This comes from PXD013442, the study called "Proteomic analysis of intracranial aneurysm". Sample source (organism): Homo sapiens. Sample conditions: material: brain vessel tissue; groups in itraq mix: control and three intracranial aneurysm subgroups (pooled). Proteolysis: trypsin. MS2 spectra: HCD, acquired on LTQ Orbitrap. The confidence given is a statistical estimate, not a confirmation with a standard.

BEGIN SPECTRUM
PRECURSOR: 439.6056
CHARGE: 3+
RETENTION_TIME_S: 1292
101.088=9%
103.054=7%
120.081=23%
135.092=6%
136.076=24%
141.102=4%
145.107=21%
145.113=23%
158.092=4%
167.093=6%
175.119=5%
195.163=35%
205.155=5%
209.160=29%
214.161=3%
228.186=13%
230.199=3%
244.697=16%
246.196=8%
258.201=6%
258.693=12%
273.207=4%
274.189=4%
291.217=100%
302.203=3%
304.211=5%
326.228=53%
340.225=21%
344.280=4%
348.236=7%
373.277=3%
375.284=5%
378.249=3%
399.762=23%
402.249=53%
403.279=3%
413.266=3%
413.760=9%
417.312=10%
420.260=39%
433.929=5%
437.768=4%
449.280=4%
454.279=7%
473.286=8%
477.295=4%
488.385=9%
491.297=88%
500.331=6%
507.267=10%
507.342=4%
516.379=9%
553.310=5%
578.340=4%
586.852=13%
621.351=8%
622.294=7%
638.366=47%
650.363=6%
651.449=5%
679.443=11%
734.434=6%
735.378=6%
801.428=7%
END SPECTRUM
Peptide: [iTRAQ4plex]-K[iTRAQ4plex]VYFAEK[iTRAQ4plex]
Conf.: 0.99
Modified residues: an iTRAQ 4-plex tag on the N-terminus, an iTRAQ 4-plex tag on K1 and an iTRAQ 4-plex tag on K7
Elemental formula: C55[13C]9H101N12[15N]3O14
Mass error: +6.4 ppm
Explained intensity: 58%
Bond coverage: 6 of 6
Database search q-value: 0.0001
Source protein: Cysteine-rich protein 2 (CRIP2, P52943)
Order taken from the database: none
Annotation: 291.217 y1; 491.297 y3; 402.249 y2-H2O; 638.366 y4; 420.260 y2; 209.160 b1^2; 136.076 immonium Y; 120.081 immonium F; 340.225 b3^2; 258.693 b2^2; 679.443 b3; 417.312 b1; 488.385 a2; 516.379 b2; 413.760 b4^2; 473.286 y3-H2O; 801.428 y5; 433.929 precursor-NH3^3; 651.449 a3; 449.280 b5^2; 274.189 y1-NH3; 273.207 y1-H2O